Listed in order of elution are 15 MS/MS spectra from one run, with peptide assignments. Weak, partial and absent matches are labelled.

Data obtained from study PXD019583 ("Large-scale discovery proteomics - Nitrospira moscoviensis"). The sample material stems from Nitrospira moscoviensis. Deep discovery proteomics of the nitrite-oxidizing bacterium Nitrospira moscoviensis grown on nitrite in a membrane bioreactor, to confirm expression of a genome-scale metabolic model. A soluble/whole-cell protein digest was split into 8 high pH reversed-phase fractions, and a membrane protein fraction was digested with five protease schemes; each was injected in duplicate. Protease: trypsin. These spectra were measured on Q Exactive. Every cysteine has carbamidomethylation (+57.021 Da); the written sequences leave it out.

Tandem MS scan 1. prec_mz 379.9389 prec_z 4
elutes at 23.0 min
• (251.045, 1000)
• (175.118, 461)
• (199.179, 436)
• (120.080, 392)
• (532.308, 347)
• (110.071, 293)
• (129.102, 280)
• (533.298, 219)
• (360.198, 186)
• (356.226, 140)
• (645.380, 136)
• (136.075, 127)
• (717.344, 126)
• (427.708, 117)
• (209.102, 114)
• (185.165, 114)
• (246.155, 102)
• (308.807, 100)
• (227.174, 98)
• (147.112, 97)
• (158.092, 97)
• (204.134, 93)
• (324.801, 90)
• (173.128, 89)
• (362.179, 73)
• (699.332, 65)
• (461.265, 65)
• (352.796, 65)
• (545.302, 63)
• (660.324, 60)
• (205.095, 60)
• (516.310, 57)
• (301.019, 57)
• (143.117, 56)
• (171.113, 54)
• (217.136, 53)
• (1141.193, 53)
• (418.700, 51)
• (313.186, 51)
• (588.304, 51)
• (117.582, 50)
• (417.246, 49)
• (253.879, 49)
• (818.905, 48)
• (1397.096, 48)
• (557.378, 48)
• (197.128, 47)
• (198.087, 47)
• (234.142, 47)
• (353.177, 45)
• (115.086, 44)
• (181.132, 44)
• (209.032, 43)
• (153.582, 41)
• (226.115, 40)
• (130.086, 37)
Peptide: KSPMFAHEVEGQR via the M+1 peak
Confidence: 99%
Elemental formula: C65H102N20O20S
Theoretical neutral mass: 1514.7300 Da
Explained intensity: 26%
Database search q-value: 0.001
Assignments: y1 = 175.118; immonium F = 120.080; immonium H = 110.071; y3 = 360.198; y6 = 717.344; y7^2 = 427.708; y1-17 = 158.092; y7-18^2 = 418.700; b3 = 313.186; y5 = 588.304

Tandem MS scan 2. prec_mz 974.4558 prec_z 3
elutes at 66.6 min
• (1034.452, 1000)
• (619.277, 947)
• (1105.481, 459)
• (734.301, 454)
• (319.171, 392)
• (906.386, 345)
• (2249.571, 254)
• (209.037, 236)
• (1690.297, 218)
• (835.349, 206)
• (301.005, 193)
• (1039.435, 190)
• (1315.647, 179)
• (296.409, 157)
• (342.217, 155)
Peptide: NSEGDLAQHSPVGSLGGPIAGAATN(+0.98)GQDGSR
Confidence: 90%
Elemental formula: C118H189N39O48
Theoretical neutral mass: 2920.3547 Da
Explained intensity: 74%
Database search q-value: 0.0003
Assignments: y11 = 1034.452; y6 = 619.277; y12 = 1105.481; y7 = 734.301; y3 = 319.171; y9 = 906.386; y8 = 835.349; b10 = 1039.435

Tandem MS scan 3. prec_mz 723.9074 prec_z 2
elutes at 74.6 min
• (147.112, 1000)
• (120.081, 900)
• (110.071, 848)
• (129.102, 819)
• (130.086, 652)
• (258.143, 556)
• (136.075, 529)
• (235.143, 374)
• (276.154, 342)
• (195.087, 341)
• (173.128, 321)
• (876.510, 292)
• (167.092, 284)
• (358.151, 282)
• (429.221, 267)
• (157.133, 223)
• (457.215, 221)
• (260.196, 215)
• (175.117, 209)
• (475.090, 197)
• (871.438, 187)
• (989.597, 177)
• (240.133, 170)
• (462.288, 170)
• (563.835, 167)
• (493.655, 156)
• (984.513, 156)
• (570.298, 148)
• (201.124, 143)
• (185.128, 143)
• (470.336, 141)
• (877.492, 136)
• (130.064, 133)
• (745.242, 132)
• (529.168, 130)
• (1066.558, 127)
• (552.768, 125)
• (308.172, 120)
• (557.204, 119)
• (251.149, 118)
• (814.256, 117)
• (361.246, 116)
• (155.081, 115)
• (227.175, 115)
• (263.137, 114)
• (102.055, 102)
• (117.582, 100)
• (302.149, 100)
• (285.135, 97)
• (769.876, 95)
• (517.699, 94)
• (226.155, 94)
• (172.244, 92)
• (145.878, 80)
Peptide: VYGHLMGLLTTLK via the M+1 peak
Confidence: 90%
Elemental formula: C67H112N16O17S
Theoretical neutral mass: 1444.8112 Da
Explained intensity: 58%
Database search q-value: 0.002
Assignments: y1 = 147.112; immonium H = 110.071; y1-18 = 129.102; y1-17 = 130.086; immonium Y = 136.075; a2 = 235.143; int GH = 195.087; y8 = 876.510; int GH-28 = 167.092; int YGH = 358.151; a4 = 429.221; b4 = 457.215; y2 = 260.196; b8 = 871.438; y9 = 989.597; y4 = 462.288; y10^2 = 563.835; b5 = 570.298; int GHL = 308.172; int HL = 251.149; y3 = 361.246; int LL = 227.175; b2 = 263.137; b3-18 = 302.149

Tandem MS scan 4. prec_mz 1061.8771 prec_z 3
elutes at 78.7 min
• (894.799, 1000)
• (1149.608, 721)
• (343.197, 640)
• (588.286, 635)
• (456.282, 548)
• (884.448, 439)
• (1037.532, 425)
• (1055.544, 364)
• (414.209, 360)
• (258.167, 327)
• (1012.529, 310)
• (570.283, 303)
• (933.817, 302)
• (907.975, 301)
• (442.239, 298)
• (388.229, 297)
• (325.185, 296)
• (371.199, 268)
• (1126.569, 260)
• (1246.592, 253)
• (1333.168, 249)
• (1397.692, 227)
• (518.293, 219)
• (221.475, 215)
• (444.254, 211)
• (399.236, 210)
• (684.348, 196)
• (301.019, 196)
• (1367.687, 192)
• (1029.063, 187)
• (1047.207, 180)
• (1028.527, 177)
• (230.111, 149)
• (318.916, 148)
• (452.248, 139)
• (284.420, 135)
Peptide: LAAEDIRDPVTGEIIVSRNEEINEELTR via the M+2 peak
Confidence: 60%
Other candidates: other (40%)
Assignments: y20^2 = 1149.608; b8 = 884.448; p-17^3 = 1055.544; y15^2 = 907.975; y10 = 1246.592; y23-17^2 = 1333.168; y4 = 518.293; b13^2 = 684.348; b13 = 1367.687

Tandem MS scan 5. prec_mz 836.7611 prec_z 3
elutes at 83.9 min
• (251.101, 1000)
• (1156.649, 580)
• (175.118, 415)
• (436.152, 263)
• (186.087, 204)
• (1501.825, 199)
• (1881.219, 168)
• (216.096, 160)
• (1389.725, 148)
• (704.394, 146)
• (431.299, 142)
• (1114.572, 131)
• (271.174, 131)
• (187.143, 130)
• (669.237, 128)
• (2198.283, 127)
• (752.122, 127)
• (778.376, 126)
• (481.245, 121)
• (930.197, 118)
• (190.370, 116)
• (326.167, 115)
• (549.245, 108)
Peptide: DYGQESQVVITMPLLEGTDGVKK via the M+1 peak
Confidence: 60%
Other candidates: other (40%)
Assignments: a2 = 251.101; y11 = 1156.649; int GQ = 186.087; y14 = 1501.825; int SQ = 216.096; y7 = 704.394; y4 = 431.299

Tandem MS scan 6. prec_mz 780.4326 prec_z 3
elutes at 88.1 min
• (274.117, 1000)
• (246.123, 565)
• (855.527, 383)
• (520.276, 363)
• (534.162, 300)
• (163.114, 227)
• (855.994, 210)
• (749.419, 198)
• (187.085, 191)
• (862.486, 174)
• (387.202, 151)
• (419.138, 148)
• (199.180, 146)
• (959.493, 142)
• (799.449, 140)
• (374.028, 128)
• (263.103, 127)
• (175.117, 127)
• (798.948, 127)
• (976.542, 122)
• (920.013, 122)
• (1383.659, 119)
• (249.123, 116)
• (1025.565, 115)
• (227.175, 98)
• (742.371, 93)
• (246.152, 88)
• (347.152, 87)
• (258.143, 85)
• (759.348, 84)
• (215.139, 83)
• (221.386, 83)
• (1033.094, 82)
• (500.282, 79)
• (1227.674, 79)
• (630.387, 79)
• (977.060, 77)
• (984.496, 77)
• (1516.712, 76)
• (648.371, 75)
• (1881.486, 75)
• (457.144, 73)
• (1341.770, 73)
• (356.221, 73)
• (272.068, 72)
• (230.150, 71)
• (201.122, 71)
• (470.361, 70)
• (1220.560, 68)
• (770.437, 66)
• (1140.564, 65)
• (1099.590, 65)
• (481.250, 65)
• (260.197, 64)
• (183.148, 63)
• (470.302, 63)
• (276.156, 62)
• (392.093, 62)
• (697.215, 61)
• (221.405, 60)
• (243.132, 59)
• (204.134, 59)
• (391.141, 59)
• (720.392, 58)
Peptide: SWLLELGAGALKEDPKLEQLK via the M+1 peak
Confidence: 99%
Elemental formula: C107H176N26O32
Theoretical neutral mass: 2337.2944 Da
Explained intensity: 37%
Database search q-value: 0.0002
Assignments: b2 = 274.117; a2 = 246.123; y7 = 855.527; b3 = 387.202; b7 = 799.449; y15^2 = 798.948; y18^2 = 976.542; y17^2 = 920.013; y19^2 = 1033.094; b4 = 500.282; y10 = 1227.674; y5 = 630.387; y14^2 = 770.437; y9 = 1099.590; y2 = 260.197

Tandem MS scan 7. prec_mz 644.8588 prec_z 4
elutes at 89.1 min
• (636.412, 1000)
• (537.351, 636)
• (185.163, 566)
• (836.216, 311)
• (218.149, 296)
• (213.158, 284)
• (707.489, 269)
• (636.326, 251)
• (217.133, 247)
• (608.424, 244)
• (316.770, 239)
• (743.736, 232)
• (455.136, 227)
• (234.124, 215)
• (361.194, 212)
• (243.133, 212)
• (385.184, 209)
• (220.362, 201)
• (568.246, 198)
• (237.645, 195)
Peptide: RPAVIVVQEWWGLTDHIKDIAK via the M+2 peak
Confidence: 60%
Other candidates: other (40%)
Assignments: b6 = 636.412; b5 = 537.351; y2 = 218.149; a6 = 608.424

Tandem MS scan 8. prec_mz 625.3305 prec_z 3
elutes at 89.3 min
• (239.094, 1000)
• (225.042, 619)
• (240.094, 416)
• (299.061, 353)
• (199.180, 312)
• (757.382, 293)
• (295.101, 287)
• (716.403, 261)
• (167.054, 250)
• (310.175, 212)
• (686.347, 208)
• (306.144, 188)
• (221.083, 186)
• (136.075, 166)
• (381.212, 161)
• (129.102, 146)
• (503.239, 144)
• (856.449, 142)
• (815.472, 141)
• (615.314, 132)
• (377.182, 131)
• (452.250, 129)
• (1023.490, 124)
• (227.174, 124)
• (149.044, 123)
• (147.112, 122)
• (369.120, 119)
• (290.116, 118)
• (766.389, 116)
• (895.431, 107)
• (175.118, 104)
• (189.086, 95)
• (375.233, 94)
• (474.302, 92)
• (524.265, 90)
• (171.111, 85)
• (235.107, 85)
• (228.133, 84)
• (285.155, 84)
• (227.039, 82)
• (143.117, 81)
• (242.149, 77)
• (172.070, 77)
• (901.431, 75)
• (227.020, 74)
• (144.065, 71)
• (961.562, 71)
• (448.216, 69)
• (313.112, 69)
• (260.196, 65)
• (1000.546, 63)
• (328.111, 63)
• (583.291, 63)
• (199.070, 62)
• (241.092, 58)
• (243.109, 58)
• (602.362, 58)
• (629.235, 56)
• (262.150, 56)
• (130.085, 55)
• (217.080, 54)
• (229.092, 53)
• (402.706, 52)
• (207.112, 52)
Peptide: ILGNMAFGGGVVAAYAAYK via the M+1 peak
Confidence: 90%
Elemental formula: C87H133N21O23S
Theoretical neutral mass: 1871.9604 Da
Explained intensity: 30%
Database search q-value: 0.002
Assignments: a2 = 199.180; y7 = 757.382; y2 = 310.175; y6 = 686.347; int AAY = 306.144; immonium Y = 136.075; y3 = 381.212; y1-18 = 129.102; y8 = 856.449; y5 = 615.314; int AAYA = 377.182; y4 = 452.250; b2 = 227.174; y1 = 147.112; int LGN = 285.155; int VAA = 242.149; int GGG = 172.070; b6-17 = 583.291; y1-17 = 130.085

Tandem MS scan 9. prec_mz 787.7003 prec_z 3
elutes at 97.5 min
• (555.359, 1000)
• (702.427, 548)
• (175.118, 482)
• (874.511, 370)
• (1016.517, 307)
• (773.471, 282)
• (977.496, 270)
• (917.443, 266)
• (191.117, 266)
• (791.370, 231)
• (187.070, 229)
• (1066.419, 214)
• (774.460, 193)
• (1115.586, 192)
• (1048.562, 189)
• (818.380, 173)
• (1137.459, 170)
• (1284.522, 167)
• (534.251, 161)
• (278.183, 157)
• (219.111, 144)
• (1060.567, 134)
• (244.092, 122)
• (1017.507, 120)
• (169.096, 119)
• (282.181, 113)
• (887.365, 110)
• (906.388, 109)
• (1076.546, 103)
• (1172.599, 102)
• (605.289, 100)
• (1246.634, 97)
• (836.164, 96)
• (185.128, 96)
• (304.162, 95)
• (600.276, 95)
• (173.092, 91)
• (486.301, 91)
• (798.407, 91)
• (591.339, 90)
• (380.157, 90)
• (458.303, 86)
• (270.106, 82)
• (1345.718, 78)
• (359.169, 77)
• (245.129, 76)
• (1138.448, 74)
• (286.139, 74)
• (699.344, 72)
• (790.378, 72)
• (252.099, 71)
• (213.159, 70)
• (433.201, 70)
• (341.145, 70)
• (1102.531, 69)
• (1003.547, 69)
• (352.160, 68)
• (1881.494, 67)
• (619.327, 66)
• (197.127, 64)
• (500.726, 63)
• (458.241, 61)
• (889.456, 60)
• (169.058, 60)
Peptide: FRPAFPGFGVFACDWATEER via the M+1 peak
Confidence: 99%
Elemental formula: C110H150N28O29S
Theoretical neutral mass: 2359.0844 Da
Explained intensity: 27%
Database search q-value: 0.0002
Assignments: y1 = 175.118; b9 = 977.496; y6 = 791.370; y8 = 1066.419; a10 = 1048.562; y9 = 1137.459; y10 = 1284.522; y4 = 534.251; y7 = 906.388; b10 = 1076.546; y5 = 605.289; y2 = 304.162; a5 = 591.339; int WAT = 359.169; y3 = 433.201; b5 = 619.327; int PGFGV = 458.241

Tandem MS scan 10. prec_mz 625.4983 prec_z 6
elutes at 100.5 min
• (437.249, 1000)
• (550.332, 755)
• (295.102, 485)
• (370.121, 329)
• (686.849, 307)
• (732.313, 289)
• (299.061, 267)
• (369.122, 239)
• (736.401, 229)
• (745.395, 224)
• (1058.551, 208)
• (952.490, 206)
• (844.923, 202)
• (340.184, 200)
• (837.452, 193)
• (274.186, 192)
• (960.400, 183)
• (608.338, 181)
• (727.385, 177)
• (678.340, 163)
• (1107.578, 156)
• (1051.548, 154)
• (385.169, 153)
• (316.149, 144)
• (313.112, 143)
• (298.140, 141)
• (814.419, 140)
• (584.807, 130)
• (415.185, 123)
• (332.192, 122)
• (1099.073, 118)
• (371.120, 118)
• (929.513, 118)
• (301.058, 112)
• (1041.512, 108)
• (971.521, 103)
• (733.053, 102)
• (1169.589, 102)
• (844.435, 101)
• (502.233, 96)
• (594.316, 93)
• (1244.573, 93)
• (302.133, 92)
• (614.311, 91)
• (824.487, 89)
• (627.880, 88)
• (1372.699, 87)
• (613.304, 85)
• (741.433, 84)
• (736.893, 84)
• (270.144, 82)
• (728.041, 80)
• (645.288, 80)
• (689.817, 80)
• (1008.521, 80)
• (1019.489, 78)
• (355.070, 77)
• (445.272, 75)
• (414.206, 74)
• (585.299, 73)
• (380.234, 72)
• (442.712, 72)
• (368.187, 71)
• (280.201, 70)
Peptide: GTNDKESPMPAIHKPPISLSLPELAAVDTWLYVR via the M+2 peak
Confidence: 90%
Elemental formula: C170H269N43O50S
Theoretical neutral mass: 3744.9549 Da
Explained intensity: 43%
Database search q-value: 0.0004
Assignments: y3 = 437.249; y4 = 550.332; b7 = 732.313; y5 = 736.401; y7 = 952.490; int LPE = 340.184; y6 = 837.452; y2 = 274.186; b9 = 960.400; b21^2 = 1107.578; y8 = 1051.548; int VDT = 316.149; int VDT-18 = 298.140; b8^2 = 415.185; b21-17^2 = 1099.073; b4-17 = 371.120; y25^3 = 929.513; b6 = 645.288; b13^2 = 689.817

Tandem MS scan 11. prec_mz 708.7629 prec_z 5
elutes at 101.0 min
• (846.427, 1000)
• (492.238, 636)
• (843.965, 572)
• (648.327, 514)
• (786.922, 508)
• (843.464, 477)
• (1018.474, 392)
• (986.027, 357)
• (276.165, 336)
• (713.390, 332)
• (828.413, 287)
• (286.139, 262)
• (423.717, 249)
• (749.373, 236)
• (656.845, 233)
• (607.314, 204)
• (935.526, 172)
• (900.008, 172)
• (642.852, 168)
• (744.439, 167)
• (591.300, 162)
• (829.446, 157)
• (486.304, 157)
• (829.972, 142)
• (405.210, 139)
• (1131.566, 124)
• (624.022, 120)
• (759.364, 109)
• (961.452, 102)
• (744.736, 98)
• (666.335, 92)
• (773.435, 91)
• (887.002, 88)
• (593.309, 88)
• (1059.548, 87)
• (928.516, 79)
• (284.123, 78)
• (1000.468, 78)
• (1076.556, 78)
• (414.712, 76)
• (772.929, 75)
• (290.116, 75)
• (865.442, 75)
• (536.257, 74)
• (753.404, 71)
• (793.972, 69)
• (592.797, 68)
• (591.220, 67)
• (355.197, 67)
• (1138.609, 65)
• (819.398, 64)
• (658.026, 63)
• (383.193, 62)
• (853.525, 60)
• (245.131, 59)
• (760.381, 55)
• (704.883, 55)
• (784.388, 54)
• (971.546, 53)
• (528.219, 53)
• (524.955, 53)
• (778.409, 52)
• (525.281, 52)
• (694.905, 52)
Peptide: LKHFQDLGHHVIFLIGDFTGMIGDPTGVSETR via the M+2 peak
Confidence: 99%
Elemental formula: C160H245N43O46S
Theoretical neutral mass: 3536.7875 Da
Explained intensity: 74%
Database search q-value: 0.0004
Assignments: y8 = 846.427; y4 = 492.238; b14^2 M+1 = 843.965; y6 = 648.327; b13^2 = 786.922; b14^2 = 843.464; y10 = 1018.474; b17^2 = 986.027; y2 = 276.165; b12^2 = 713.390; y8-18 = 828.413; int DLG = 286.139; y8^2 = 423.717; y7 = 749.373; b11^2 = 656.845; b10^2 = 607.314; b15^2 = 900.008; y5 = 591.300; y3 = 405.210; y11 = 1131.566; y9 = 961.452; b16^2 = 928.516; y10-18 = 1000.468; b9 = 1076.556; y8-18^2 = 414.712; int TGM = 290.116; int PTGV = 355.197; b20^2 = 1138.609; int IGDP = 383.193; int MI = 245.131; int HFQD = 528.219; b13^3 = 524.955; b13-17^2 = 778.409

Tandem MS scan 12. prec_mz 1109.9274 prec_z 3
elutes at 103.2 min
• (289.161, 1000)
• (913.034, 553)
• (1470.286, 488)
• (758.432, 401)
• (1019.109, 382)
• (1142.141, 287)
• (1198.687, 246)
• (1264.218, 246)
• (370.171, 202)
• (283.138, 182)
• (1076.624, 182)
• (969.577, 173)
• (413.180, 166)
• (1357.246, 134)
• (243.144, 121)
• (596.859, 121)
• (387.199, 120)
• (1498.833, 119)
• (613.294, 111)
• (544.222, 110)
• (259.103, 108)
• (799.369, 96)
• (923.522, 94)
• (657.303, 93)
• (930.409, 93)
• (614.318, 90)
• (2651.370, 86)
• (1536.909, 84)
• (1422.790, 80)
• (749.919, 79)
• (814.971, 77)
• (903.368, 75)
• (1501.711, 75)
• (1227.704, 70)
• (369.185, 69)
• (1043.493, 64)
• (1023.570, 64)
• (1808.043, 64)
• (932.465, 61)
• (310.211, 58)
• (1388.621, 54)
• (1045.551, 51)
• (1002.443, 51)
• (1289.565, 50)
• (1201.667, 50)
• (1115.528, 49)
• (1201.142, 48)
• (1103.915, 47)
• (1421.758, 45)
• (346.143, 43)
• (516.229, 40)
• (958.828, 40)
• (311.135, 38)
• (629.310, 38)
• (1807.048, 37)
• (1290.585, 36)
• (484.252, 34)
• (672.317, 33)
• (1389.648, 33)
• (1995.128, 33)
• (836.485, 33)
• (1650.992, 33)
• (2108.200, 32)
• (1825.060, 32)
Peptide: SGNKPEWMIMDVIPVLPPELRPLVPLDGGR via the M+2 peak
Confidence: 99%
Elemental formula: C151H245N39O41S2
Theoretical neutral mass: 3324.7727 Da
Explained intensity: 79%
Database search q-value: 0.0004
Assignments: y3 = 289.161; y17^2 = 913.034; y26^2 = 1470.286; y14^2 = 758.432; y19^2 = 1019.109; y21^2 = 1142.141; y22^2 = 1198.687; b4-17 = 370.171; y20^2 = 1076.624; y18^2 = 969.577; int PEW = 413.180; y24^2 = 1357.246; int NK = 243.144; y11^2 = 596.859; b4 = 387.199; y14-17 = 1498.833; b6 = 613.294; int PEWM = 544.222; b3 = 259.103; b7 = 799.369; y9 = 923.522; int PEWMI = 657.303; b8 = 930.409; y6 = 614.318; y14-17^2 = 749.919; y15^2 = 814.971; b13 = 1501.711; b4-18 = 369.185; b9 = 1043.493; y17-17 = 1808.043; int VIP = 310.211; b12 = 1388.621; b11 = 1289.565; y25^2 = 1421.758; int MDV = 346.143; y17-18 = 1807.048; b5 = 484.252; y17 = 1825.060

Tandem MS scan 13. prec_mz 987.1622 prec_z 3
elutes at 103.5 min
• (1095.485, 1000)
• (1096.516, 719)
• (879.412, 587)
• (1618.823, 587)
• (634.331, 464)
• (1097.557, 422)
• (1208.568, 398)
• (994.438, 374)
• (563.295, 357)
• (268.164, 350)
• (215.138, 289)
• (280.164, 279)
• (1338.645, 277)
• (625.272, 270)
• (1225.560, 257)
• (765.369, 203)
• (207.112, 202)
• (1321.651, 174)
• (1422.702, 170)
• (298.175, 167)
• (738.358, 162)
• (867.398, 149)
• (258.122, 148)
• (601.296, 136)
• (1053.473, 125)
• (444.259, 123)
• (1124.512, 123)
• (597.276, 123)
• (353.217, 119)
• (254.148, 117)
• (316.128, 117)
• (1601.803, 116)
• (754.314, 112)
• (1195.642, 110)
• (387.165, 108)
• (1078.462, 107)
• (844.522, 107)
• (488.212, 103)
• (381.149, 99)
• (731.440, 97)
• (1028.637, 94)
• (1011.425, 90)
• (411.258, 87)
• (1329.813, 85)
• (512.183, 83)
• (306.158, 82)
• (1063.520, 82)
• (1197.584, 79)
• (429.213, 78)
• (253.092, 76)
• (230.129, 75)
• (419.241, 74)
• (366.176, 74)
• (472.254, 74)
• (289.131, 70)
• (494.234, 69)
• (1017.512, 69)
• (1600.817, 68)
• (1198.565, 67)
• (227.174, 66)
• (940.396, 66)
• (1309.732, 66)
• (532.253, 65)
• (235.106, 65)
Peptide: LTAWELMQDHIPVTLITDNMAGSLMR via the M+3 peak
Confidence: 99%
Elemental formula: C129H210N34O39S3
Theoretical neutral mass: 2955.4657 Da
Explained intensity: 68%
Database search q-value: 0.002
Assignments: y10 = 1095.485; y8 = 879.412; y15 = 1618.823; y6 = 634.331; y11 = 1208.568; y9 = 994.438; y5 = 563.295; b3-18 = 268.164; b2 = 215.138; int PVT-18 = 280.164; b11 = 1338.645; b10 = 1225.560; y7 = 765.369; y12 = 1321.651; y13 = 1422.702; int PVT = 298.175; int AW = 258.122; b5 = 601.296; a4 = 444.259; int WE = 316.128; y15-17 = 1601.803; int AWE = 387.165; y10-17 = 1078.462; int TAWE = 488.212; int QDH = 381.149; int IPVT = 411.258; y2 = 306.158; b21^2 = 1197.584; int WEL = 429.213; int DH = 253.092; int AW-28 = 230.129; y3 = 419.241; int DHI = 366.176; b4 = 472.254; y2-17 = 289.131; int QDHI = 494.234; y15-18 = 1600.817; int LI = 227.174

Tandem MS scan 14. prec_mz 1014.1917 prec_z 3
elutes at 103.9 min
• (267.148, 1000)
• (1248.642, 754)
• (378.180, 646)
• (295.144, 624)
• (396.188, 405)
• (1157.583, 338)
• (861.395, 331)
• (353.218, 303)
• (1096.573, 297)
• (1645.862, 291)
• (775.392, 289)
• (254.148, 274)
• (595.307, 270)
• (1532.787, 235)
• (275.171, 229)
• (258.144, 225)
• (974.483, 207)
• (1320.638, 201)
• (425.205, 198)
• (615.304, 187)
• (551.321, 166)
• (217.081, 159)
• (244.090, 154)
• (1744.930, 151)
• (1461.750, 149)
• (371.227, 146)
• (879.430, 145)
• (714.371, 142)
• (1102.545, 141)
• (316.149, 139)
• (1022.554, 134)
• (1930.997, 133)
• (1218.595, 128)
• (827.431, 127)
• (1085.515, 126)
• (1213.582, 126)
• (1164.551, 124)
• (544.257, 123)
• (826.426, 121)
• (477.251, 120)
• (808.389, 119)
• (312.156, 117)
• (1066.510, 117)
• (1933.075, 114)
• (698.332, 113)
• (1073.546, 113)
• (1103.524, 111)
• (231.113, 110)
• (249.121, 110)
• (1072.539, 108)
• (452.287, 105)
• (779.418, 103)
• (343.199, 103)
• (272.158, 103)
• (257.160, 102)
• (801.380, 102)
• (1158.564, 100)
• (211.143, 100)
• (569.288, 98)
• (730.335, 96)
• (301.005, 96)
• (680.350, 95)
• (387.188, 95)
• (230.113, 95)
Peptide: FFTVADLSEVWVIANVPEKDVEYIQK via the M+1 peak
Confidence: 99%
Elemental formula: C143H215N31O42
Theoretical neutral mass: 3038.5641 Da
Explained intensity: 55%
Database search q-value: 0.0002
Assignments: a2 = 267.148; y10 = 1248.642; b3-18 = 378.180; b2 = 295.144; b3 = 396.188; y14 = 1645.862; int TVA-18 = 254.148; y13 = 1532.787; y2 = 275.171; y2-17 = 258.144; y4 = 551.321; int SE = 217.081; y15 = 1744.930; y12 = 1461.750; y3-17 = 371.227; int DLS = 316.149; y8 = 1022.554; y16 = 1930.997; b4-18 = 477.251; int PEKDVE = 698.332; b19^2 = 1073.546; int FT-18 = 231.113; int FT = 249.121; y6 = 779.418; int TVA = 272.158; y2-18 = 257.160; int PEKDV = 569.288; y5 = 680.350

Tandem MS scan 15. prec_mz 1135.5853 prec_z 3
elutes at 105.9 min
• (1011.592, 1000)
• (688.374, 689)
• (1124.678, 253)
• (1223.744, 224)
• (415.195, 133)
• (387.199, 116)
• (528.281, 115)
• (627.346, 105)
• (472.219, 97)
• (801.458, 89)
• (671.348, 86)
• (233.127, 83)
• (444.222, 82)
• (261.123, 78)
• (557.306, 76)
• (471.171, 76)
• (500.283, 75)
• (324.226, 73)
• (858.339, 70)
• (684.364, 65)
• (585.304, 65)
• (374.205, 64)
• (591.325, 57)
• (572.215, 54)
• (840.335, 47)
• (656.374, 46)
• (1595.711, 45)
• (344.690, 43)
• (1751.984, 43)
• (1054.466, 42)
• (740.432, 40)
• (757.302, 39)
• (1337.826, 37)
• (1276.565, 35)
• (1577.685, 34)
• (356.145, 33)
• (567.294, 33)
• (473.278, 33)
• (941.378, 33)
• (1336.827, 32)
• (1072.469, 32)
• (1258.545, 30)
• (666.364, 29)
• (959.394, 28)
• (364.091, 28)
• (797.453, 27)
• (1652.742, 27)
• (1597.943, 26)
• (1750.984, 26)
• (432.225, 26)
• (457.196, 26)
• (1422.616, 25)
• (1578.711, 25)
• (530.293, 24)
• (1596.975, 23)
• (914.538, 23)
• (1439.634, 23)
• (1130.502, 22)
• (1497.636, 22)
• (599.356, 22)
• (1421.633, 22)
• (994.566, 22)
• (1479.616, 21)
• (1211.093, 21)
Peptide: TPEEDTGQTLGFYGVGPGPYIVLPLLPPFTAR via the M+2 peak
Confidence: 99%
Elemental formula: C160H240N36O46
Theoretical neutral mass: 3401.7547 Da
Explained intensity: 78%
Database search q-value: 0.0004
Assignments: y9 = 1011.592; y6 = 688.374; y10 = 1124.678; y11 = 1223.744; int PGPY = 415.195; int PGPYI = 528.281; int PGPYIV = 627.346; y7 = 801.458; y6-17 = 671.348; int PY-28 = 233.127; int PY = 261.123; int PEED = 471.171; int LPL = 324.226; b8 = 858.339; int PYI = 374.205; y5 = 591.325; b5 = 572.215; b8-18 = 840.335; b15 = 1595.711; y6^2 = 344.690; b10-18 = 1054.466; y12 M+1 = 1337.826; b12 = 1276.565; b15-18 = 1577.685; int PEE = 356.145; b9-18 = 941.378; y12 = 1336.827; b10 = 1072.469; b12-18 = 1258.545; b9 = 959.394; b16 = 1652.742; b4 = 457.196; b13-17 = 1422.616; y8 = 914.538; b13 = 1439.634; b13-18 = 1421.633; y9-17 = 994.566; b14-17 = 1479.616